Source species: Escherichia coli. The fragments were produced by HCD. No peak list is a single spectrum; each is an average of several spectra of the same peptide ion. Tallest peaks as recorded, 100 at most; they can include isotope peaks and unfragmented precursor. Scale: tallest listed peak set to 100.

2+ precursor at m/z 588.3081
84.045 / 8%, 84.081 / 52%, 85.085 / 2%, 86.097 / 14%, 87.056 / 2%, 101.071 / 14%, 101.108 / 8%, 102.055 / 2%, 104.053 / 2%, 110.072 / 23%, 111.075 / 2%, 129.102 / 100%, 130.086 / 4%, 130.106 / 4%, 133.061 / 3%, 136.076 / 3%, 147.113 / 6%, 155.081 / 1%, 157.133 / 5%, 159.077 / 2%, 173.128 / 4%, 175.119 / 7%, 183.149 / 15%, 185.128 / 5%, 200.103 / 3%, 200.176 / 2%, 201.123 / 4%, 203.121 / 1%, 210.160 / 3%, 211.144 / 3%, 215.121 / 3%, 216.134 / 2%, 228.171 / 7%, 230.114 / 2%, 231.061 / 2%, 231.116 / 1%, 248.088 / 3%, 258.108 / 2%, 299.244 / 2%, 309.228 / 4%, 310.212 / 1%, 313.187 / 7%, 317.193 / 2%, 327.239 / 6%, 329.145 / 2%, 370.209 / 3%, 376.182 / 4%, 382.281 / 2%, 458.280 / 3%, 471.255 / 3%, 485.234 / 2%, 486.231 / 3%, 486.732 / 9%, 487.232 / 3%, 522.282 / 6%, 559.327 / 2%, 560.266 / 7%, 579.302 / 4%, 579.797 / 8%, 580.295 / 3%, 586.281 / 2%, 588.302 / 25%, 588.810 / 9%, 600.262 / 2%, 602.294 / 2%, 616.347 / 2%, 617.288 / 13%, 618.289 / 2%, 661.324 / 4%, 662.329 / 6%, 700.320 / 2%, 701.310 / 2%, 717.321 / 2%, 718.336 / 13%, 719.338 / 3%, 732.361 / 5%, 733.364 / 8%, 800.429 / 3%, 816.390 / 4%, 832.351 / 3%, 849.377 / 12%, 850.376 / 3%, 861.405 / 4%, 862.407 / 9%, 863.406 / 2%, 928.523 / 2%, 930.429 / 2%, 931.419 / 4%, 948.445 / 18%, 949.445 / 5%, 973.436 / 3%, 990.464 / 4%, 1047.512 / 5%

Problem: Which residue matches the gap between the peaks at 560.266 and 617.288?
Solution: The separation is 57.022, consistent with glycine (G) at residue mass 57.021.

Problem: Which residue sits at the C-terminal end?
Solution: Asparagine, i.e. N.

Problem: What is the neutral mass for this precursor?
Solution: 1174.602 Da. Working: subtract the proton mass 1.00728 from the m/z, then multiply by 2.

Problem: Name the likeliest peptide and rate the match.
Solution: {"KVVMTGPSKDN": 0.99}

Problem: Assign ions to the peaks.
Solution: 84.081 = imm(K-NH3), 85.085 = imm(K-NH3) isotope, 87.056 = imm(N), 101.108 = a1, 104.053 = imm(M), 133.061 = y1, 200.176 = a2, 210.160 = b2-H2O, 211.144 = b2-NH3, 228.171 = b2, 231.061 = y2-NH3, 248.088 = y2, 299.244 = a3, 309.228 = b3-H2O, 310.212 = b3-NH3, 313.187 = internal-PSK, 327.239 = b3, 370.209 = internal-GPSK, 376.182 = y3, 458.280 = b4, 522.282 = b10 2+, 559.327 = b5, 560.266 = y5, 579.302 = precursor-H2O 2+, 579.797 = precursor-NH3 2+, 580.295 = precursor-NH3 2+ isotope, 588.302 = precursor 2+, 588.810 = precursor 2+ isotope, 600.262 = y6-NH3, 616.347 = b6, 617.288 = y6, 618.289 = y6 isotope, 700.320 = y7-H2O, 701.310 = y7-NH3, 718.336 = y7, 719.338 = y7 isotope, 800.429 = b8, 832.351 = y8-NH3, 849.377 = y8, 850.376 = y8 isotope, 928.523 = b9, 930.429 = y9-H2O, 931.419 = y9-NH3, 948.445 = y9, 949.445 = y9 isotope, 1047.512 = y10

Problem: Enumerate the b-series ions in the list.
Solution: b2, b3, b4, b5, b6, b8, b9 and b10.